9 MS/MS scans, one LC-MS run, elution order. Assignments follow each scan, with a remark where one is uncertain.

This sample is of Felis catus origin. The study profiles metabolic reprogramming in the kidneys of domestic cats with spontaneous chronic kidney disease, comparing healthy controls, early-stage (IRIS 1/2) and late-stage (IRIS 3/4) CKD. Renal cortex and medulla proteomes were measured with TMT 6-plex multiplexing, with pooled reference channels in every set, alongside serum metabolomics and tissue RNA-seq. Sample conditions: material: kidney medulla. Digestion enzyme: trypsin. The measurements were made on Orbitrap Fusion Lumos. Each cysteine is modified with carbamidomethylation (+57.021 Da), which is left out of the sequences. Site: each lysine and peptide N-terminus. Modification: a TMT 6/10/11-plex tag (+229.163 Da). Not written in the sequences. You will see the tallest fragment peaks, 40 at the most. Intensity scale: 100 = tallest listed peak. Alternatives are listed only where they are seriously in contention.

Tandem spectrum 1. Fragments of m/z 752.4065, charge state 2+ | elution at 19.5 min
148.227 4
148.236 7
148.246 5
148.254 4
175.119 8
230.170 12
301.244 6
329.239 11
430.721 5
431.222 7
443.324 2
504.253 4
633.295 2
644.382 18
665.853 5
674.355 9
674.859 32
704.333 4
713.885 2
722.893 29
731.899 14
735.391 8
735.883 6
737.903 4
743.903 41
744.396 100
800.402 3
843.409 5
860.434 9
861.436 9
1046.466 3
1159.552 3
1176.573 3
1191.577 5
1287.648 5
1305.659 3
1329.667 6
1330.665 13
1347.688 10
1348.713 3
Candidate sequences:
  VISDARENSQR	near certain
Neutral mass: 1502.798 Da
Assignments: 175.12: y1 | 230.17: whole tag | 301.24: a1 | 329.24: b1 | 430.72: y7++ | 504.25: y4 | 633.30: y5 | 644.38: b4 | 843.41: y7-NH3 | 860.43: y7 | 861.44: y7 isotope

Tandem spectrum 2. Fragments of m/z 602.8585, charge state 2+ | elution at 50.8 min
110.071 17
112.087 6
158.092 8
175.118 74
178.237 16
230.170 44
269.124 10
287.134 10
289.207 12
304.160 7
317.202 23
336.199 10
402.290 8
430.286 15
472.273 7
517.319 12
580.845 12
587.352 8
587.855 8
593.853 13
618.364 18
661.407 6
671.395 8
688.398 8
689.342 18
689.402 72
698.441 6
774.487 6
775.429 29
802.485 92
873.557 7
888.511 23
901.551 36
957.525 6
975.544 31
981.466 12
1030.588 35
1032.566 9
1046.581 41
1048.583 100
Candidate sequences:
  SISTALVER	near certain
Neutral mass: 1203.702 Da
Assignments: 112.09: imm(R-NH3) | 158.09: y1-NH3 | 175.12: y1 | 230.17: whole tag | 287.13: y2-NH3 | 289.21: a1 | 304.16: y2 | 317.20: b1 | 402.29: a2 | 430.29: b2 | 517.32: b3 | 587.35: y5 | 593.85: precursor-H2O++ | 618.36: b4 | 661.41: a5 | 671.40: b5-H2O | 688.40: y6 | 689.40: b5 | 774.49: a6 | 775.43: y7 | 802.49: b6 | 873.56: a7 | 888.51: y8 | 901.55: b7 | 1030.59: b8

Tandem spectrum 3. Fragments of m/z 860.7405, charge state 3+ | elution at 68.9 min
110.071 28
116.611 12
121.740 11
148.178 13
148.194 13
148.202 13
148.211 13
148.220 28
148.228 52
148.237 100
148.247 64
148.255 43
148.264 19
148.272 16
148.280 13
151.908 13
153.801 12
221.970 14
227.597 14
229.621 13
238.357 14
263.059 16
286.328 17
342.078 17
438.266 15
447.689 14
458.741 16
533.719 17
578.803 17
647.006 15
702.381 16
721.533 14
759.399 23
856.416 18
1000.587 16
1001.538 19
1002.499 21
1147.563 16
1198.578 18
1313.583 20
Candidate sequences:
  CQIAGWGHQDENVSGYSSSLR	very likely
Neutral mass: 2579.200 Da
Assignments: 110.07: imm(H) | 702.38: b4 | 759.40: b5 | 856.42: y8 | 1002.50: b7 | 1198.58: y11 | 1313.58: y12

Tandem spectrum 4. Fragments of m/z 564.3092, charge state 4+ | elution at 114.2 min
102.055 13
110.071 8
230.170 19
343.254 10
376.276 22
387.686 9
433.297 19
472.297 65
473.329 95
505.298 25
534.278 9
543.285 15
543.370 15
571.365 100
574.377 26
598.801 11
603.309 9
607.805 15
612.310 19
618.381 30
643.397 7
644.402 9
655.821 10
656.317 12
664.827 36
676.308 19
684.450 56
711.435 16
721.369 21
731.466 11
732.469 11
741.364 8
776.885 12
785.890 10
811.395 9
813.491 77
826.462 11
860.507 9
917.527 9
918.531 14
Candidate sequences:
  LEVLELNECVDHTPK	near certain
Neutral mass: 2253.208 Da
Assignments: 102.06: imm(E) | 110.07: imm(H) | 230.17: whole tag | 343.25: b1 | 376.28: y1 | 472.30: b2 | 473.33: y2 | 534.28: y7-H2O++ | 543.29: y7++ | 543.37: a3 | 571.37: b3 | 574.38: y3 | 598.80: y8-H2O++ | 607.81: y8++ | 655.82: y9-H2O++ | 656.32: y9-NH3++ | 664.83: y9++ | 684.45: b4 | 711.44: y4 | 721.37: y10++ | 776.89: y11-H2O++ | 785.89: y11++ | 813.49: b5 | 826.46: y5

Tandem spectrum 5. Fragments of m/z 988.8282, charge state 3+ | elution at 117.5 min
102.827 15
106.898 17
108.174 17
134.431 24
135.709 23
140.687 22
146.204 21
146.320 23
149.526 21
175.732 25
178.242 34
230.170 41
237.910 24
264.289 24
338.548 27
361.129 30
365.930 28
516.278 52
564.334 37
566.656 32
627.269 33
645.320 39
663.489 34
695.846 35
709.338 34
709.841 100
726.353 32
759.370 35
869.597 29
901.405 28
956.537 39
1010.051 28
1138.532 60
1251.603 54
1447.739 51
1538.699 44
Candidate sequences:
  RQFGPTDEEEVPVLEYQTQQWR	very likely
Neutral mass: 2963.463 Da
Assignments: 230.17: whole tag | 516.28: b7++ | 645.32: b9++ | 709.84: b10++ | 759.37: b11++ | 1138.53: y8 | 1251.60: y9 | 1447.74: y11

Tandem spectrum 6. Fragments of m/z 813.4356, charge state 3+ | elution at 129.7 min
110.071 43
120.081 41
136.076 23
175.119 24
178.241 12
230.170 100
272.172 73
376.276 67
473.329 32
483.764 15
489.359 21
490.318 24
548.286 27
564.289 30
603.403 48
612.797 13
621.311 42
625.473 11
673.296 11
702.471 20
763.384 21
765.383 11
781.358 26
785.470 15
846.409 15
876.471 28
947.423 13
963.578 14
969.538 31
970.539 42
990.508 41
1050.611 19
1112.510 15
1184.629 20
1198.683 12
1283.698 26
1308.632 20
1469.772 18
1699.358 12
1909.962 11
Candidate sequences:
  EFEQLNHNFSNFVLNK	near certain
Neutral mass: 2437.285 Da
Assignments: 110.07: imm(H) | 120.08: imm(F) | 230.17: whole tag | 376.28: y1 | 490.32: y2 | 564.29: b7++ | 603.40: y3 | 612.80: b8-NH3++ | 621.31: b8++ | 702.47: y4 | 763.38: b4 | 876.47: b5 | 963.58: y6 | 990.51: b6 | 1050.61: y7

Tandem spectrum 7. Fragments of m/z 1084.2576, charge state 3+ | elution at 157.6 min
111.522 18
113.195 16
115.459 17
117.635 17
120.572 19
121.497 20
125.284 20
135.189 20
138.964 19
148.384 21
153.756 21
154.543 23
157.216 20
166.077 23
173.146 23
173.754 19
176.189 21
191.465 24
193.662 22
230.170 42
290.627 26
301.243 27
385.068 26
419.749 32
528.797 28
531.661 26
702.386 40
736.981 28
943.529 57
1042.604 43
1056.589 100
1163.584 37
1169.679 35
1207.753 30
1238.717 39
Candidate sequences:
  AQNVTLEAILQNATSDNPVVQLSAVQAAR	toss-up
Neutral mass: 3249.751 Da
Assignments: 230.17: whole tag | 702.39: y7 | 943.53: y9 | 1042.60: y10 | 1056.59: b8 | 1169.68: b9 | 1238.72: y12

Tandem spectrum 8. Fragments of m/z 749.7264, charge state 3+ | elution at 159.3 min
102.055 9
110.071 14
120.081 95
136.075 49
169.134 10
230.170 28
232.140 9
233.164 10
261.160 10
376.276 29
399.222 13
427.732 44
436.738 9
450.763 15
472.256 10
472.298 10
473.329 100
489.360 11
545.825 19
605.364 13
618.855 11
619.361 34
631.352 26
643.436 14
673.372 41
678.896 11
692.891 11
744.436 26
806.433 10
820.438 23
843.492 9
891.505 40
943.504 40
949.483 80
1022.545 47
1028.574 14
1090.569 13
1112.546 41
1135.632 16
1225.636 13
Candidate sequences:
  EISNFEYLMFLNTIAGR	near certain
Neutral mass: 2246.157 Da
Assignments: 102.06: imm(E) | 120.08: imm(F) | 136.08: imm(Y) | 230.17: whole tag | 232.14: y2 | 233.16: internal-FL-CO | 261.16: internal-FL | 472.30: b2 | 631.35: y6 | 673.37: b4 | 744.44: y7 | 820.44: b5 | 891.51: y8 | 949.48: b6 | 1022.55: y9 | 1112.55: b7 | 1135.63: y10 | 1225.64: b8

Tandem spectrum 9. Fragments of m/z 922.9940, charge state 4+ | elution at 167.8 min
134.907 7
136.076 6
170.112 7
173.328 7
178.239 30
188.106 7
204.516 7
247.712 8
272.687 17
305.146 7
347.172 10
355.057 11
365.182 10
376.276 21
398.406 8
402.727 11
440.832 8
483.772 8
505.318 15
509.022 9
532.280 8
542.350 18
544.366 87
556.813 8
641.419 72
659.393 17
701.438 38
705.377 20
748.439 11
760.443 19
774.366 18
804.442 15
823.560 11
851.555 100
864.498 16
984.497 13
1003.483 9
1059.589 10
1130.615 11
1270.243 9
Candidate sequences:
  AQLVPLPPSTYVEFAVAATDCVAAEVTDPAK	very likely
Neutral mass: 3687.947 Da
Assignments: 136.08: imm(Y) | 272.69: y3++ | 376.28: y1 | 542.35: b3 | 544.37: y3 | 556.81: y9-H2O++ | 641.42: b4 | 659.39: y4 | 760.44: y5 | 823.56: a6 | 851.56: b6 | 1059.59: y8 | 1130.62: y9